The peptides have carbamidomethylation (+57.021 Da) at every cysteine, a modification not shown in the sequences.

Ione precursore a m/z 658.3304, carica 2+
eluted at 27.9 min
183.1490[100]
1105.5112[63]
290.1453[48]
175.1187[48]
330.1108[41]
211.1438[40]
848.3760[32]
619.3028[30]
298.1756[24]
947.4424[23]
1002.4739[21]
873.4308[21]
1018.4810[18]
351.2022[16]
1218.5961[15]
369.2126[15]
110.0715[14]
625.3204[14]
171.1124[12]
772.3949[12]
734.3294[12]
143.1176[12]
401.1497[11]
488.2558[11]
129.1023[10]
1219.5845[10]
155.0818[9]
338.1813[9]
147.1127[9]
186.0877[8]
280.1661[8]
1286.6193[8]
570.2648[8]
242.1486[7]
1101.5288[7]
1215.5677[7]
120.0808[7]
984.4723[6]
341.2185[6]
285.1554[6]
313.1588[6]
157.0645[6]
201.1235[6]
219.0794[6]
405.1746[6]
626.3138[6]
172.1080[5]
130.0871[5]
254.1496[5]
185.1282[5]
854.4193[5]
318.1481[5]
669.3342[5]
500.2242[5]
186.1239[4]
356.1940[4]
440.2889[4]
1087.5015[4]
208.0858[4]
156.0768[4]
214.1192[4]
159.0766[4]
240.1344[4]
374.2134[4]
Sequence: PLSAVNDTLDDR
Confidence: 99%
Molecular formula: C54H90N16O22 | Backbone bonds with an ion: 10 of 11 | Measured neutral mass: 1314.646 Da | Order taken from the database: T8-L9
Peak assignments: [(175.1187, "y1"), (290.1453, "y2"), (405.1746, "y3"), (619.3028, "y5"), (734.3294, "y6"), (848.3760, "y7"), (947.4424, "y8"), (1018.4810, "y9"), (1105.5112, "y10"), (1218.5961, "y11"), (211.1438, "b2"), (298.1756, "b3"), (369.2126, "b4"), (1087.5015, "y10-H2O"), (280.1661, "b3-H2O"), (351.2022, "b4-H2O"), (183.1490, "a2"), (341.2185, "a4"), (143.1176, "int(AV-CO)"), (159.0766, "int(SA)"), (171.1124, "int(AV)"), (186.1239, "int(VN-CO)"), (201.1235, "int(LS)"), (214.1192, "int(VN)"), (285.1554, "int(AVN)")]

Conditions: The protein sample was treated with trypsin for digestion. Instrument: Q Exactive; fragmentation: HCD.